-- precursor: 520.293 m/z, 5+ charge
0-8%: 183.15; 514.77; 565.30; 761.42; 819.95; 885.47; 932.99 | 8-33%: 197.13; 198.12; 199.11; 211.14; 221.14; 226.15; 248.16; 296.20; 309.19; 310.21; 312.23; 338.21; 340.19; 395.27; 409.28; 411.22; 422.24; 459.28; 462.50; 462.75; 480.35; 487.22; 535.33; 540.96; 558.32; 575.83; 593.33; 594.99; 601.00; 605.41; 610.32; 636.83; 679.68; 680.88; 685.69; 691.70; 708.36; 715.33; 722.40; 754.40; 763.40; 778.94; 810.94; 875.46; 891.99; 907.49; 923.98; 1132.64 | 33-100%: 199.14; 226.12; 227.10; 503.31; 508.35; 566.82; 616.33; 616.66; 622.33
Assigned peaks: 199.14 [b2+], 248.16 [y2+], 310.21 [int VLP], 312.23 [b3+], 340.19 [int PEI], 409.28 [b4+], 411.22 [y3+], 422.24 [int PVPQ], 480.35 [a5+], 487.22 [int PEIM(+15.99)], 508.35 [b5+], 565.30 [int PQPEI], 566.82 [y10-H2O++], 575.83 [y10++], 593.33 [y5-H2O+], 622.33 [y16+++], 680.88 [y12-H2O++], 708.36 [y6-H2O+], 715.33 [int PEIM(+15.99)EV], 754.40 [y13-H2O++], 763.40 [y13++], 810.94 [y14-H2O++], 819.95 [y14++], 875.46 [y15-H2O++], 907.49 [y8-H2O+], 923.98 [y16-H2O++], 932.99 [y16++], 1132.64 [y10-H2O+]
Possible identities:
  VVLPVPQPEIM(+15.99)EVPKAKDTVYTK: 99%
Modified residues: oxidation on M11 | Calculated monoisotopic mass: 2596.4186 Da | Intensity explained: 43% | Cleavages seen: 10 of 22 | Source protein: Beta-casein (CSN2, P05814) | Protein positions: 89-111 | Taxon: Homo sapiens | Order not shown by the fragments: P6-Q7, P8-E9, M11-V13, P14-V20, T22-K23

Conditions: organism=Homo sapiens. The peptide ions were fragmented by HCD.